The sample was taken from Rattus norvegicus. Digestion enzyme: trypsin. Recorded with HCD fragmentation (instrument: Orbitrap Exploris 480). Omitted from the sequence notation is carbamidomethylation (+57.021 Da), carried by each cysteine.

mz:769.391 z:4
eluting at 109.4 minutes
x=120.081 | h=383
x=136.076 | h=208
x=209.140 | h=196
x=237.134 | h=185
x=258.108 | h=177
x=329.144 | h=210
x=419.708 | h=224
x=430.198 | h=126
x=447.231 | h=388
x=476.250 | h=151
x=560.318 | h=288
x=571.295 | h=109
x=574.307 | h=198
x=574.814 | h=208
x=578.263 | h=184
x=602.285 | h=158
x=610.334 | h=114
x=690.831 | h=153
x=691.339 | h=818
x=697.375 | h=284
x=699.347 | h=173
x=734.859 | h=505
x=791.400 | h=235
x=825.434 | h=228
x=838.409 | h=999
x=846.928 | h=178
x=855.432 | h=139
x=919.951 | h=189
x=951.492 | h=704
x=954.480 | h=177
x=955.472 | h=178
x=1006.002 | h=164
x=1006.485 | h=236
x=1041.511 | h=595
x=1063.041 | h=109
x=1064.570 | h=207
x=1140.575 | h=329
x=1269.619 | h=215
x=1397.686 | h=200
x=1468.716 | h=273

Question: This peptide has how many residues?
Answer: A total of 27 residues.

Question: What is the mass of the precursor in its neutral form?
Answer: Mass (neutral) 3073.535 Da, computed as (m/z − 1.00728) × 4.

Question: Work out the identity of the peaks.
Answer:
ion	m/z
y4	447.23
y5 +L	560.32
y6 +H	697.38
y7 +Q	825.43
y8 +E	954.48
y9 +S	1041.51
y10 +V	1140.58
y11 +E	1269.62
y12 +Q	1397.69
y12++	699.35
y13 +A	1468.72
y13++	734.86
y14++ +I	791.40
y15++ +Q	855.43
y16++ +E	919.95
y17++ +A	955.47
y18++ +T	1006.00
b2 +HV	237.13
b5 +PDE	578.26
b6 +I	691.34
b7 +F	838.41
b7++	419.71
b8 +L	951.49
b8++	476.25
b9 +L	1064.57
y4-NH3	430.20
y12-NH3++	690.83
y15-NH3++	846.93
b10-H2O++	574.31
a2	209.14
int. EQ	258.11
int. AEQ	329.14
int. PDEIF	602.29
Imm-F	120.08
b10-H2O++ isotope	574.81

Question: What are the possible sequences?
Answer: {"HVPDEIFLLTAEQIAQEVSEQHLSQGR": "firm"}

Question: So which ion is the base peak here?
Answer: That peak, m/z 838.409, is b7: the first 7 residues (HVPDEIF), charge 1+.

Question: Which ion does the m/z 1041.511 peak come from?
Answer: m/z 1041.511 is due to y9, that is, the last 9 residues (SEQHLSQGR), charge 1+.